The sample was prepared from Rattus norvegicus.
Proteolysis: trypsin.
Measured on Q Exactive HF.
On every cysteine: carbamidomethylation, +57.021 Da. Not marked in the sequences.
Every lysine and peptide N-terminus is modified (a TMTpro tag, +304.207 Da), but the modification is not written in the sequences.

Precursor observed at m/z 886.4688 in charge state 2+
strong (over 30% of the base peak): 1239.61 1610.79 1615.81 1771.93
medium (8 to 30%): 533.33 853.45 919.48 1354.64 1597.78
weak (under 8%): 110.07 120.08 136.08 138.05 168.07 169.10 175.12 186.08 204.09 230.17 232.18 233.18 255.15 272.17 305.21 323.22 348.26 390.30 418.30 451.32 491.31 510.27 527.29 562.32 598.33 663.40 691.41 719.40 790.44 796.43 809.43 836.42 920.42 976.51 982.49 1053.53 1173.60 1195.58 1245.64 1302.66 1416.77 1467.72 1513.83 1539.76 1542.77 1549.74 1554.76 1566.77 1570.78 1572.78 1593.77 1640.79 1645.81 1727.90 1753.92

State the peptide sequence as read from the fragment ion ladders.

Taking the precursor at m/z 886.4688 with its charge of 2+, we get a neutral mass of 1770.923 Da.

y series, C-terminal residue first, counted from water plus a proton (19.018):
y1 175.12: +156.10 = R
y2 272.17: +97.05 = P
y? 527.29: +255.12 = a gap that this step does not resolve
y? 598.33: +71.04 = A
y? 796.43: +198.10 = tentatively P + T, order unknown
y? 853.45: +57.02 = G
y? 982.49: +129.04 = E
y? 1053.53: +71.04 = A
y? 1239.61: +186.08 = W
y? 1354.64: +115.03 = D
Gap from the last y ion to MH+: 417.29 = L/I with the terminal +304.21

The b-ion series, read from the N-terminus, with a start of 1.007 (one proton):
b1 418.30: +417.29 = L/I with the terminal +304.21
b2 533.33: +115.03 = D
b3 719.40: +186.07 = W
b4 790.44: +71.04 = A
b5 919.48: +129.04 = E
b6 976.51: +57.03 = G
b? 1245.64: +269.13 = a gap that this step does not resolve
b? 1302.66: +57.02 = G

Between the cleavages of b 1302.66 and y 272.17, by the precursor mass: 198.11 = tentatively P + T, order unknown

These singly charged ions give only part of the sequence: LDWAEG<gap 198.10>AG<gap 198.11>PR. Each L may be isoleucine.

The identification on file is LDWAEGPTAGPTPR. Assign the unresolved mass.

198.10 Da is PT, whose residues add up to 198.100.
198.11 Da is PT, whose residues add up to 198.100.
The whole peptide comes to 1770.923 Da, against 1770.923 measured.

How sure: 0.99
Fragment annotation: 175.12 y1, 272.17 y2, 527.29 y5, 598.33 y6, 796.43 y8, 853.45 y9, 982.49 y10, 1053.53 y11, 1239.61 y12, 1354.64 y13, 418.30 b1, 533.33 b2, 719.40 b3, 790.44 b4, 919.48 b5, 976.51 b6, 1245.64 b9, 1302.66 b10, 255.15 y2-NH3, 510.27 y5-NH3, 836.42 y9-NH3, 390.30 a1, 691.41 a3, 1771.93 p, 305.21 intact tag